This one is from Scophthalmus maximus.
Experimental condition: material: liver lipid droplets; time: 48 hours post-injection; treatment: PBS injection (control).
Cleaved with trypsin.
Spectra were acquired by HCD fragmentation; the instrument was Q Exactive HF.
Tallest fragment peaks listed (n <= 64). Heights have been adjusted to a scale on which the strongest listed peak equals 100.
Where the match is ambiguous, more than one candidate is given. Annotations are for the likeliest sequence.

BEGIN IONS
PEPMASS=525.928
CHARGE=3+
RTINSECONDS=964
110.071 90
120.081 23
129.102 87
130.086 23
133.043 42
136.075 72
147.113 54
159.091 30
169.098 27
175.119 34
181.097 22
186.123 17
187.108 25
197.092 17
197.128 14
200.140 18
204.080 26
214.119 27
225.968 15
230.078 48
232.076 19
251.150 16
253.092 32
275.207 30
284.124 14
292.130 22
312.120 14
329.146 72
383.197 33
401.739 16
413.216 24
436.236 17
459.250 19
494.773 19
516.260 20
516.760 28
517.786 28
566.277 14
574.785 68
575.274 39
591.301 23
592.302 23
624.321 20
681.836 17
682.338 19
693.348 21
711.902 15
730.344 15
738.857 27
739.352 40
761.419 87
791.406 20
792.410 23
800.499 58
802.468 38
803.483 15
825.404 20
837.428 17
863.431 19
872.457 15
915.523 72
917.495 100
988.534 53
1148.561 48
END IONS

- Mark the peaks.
  y1 +K	147.113
y2 +K	275.207
y7	802.468
y7^2+	401.739
y8 +N[+0.9840]	917.495
y8^2+	459.250
y9 +A	988.534
y9^2+	494.773
y10 +C[+57.0215]	1148.561
y10^2+	574.785
y11^2+ +V	624.321
y12^2+ +D	681.836
y13^2+ +N	738.857
b2 +VN	214.119
b3 +D	329.146
y1-18	129.102
y1-17	130.086
y10-17^2+	566.277
y13-17^2+	730.344
b2-17	197.092
b3-17	312.120
a2	186.123
C(cam) immonium	133.043
y12^2+ isotope	682.338
y13^2+ isotope	739.352

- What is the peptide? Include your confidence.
  - VNDVC[+57.0215]AN[+0.9840]GDELIKK (99%)

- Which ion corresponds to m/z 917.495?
  The ion y8 gives the peak at m/z 917.495; it corresponds to the last 8 residues (NGDELIKK), charge 1+.